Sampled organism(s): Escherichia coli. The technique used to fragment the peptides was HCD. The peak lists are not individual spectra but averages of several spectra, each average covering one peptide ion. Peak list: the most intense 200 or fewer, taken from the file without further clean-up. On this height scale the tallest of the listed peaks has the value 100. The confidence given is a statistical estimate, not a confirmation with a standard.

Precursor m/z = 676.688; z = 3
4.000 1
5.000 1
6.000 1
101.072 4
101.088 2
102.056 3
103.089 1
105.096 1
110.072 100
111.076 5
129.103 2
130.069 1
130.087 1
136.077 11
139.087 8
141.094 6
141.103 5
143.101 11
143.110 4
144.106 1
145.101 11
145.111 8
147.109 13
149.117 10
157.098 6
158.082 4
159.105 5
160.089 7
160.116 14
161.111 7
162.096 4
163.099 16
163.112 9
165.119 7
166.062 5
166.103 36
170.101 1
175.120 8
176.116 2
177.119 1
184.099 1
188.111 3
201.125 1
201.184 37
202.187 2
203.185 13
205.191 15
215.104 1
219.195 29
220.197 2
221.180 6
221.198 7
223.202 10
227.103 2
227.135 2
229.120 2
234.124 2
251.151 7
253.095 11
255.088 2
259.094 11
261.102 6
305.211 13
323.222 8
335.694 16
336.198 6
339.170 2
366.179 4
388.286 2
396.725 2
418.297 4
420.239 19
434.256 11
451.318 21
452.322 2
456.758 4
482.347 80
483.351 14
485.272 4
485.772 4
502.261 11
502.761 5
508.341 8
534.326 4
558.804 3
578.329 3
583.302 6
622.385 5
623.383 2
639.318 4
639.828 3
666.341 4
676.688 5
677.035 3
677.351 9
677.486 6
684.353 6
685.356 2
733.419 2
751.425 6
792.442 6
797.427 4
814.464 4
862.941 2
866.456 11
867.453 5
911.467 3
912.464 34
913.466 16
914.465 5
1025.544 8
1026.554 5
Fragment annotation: 102.06 is imm. E; 110.07 is imm. H; 111.08 is imm. H isotope; 136.08 is imm. Y; 305.21 is whole tag; 366.18 is int DIH; 420.24 is b1+; 451.32 is y1+; 452.32 is y1+ isotope; 502.26 is y6++; 502.76 is y6++ isotope; 508.34 is y2+; 558.80 is y7++; 583.30 is b2+; 622.39 is y3+; 623.38 is y3+ isotope; 639.32 is b8++; 639.83 is b8++ isotope; 666.34 is b3-H2O+; 676.69 is precursor+++; 684.35 is b3+; 685.36 is b3+ isotope; 733.42 is y4-H2O+; 751.43 is y4+; 797.43 is b4+; 866.46 is y5+; 867.45 is y5+ isotope; 912.46 is b5+; 913.47 is b5+ isotope; 914.47 is b5+ 2nd isotope; 1025.54 is b6+; 1026.55 is b6+ isotope
Top hit: (itraq8)-DYTLDIHDENGK(itraq8) - secure, 99%
Chemical formula: C74[13C]14H138N22[15N]2O30
Protein: Aerobic glycerol-3-phosphate dehydrogenase (glpD, P13035)
Residues: 333-344
Residues the ladder does not order: none